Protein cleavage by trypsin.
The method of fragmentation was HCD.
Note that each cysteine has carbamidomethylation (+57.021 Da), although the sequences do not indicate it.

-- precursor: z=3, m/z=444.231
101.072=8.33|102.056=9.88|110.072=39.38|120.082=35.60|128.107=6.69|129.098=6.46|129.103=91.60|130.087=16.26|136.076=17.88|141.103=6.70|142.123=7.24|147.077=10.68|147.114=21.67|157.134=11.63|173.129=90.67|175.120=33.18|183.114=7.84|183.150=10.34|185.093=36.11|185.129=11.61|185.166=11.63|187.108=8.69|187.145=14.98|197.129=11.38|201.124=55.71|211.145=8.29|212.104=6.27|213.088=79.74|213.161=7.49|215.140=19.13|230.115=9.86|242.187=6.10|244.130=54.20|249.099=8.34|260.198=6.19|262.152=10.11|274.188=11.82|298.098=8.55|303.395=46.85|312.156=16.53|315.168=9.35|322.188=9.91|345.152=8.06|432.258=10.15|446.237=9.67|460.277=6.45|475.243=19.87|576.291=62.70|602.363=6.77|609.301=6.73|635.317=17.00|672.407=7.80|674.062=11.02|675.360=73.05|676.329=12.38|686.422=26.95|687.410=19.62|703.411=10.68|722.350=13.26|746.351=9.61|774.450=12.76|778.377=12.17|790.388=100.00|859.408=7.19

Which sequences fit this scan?
ITTGVHSPSEFR 99%

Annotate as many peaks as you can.
102.056 is Imm-E, 110.072 is Imm-H, 120.082 is Imm-F, 175.120 is y1, 187.145 is a2, 197.129 is b2-H2O, 215.140 is b2, 322.188 is y2, 609.301 is y11++, 635.317 is y5, 722.350 is y6, 859.408 is y7
Another precursor seems to contribute: M[Oxidation]M[Oxidation]NDPLEHATGIEKR (4+), giving 432.258 is y3, 602.363 is y5, 703.411 is y6, 774.450 is y7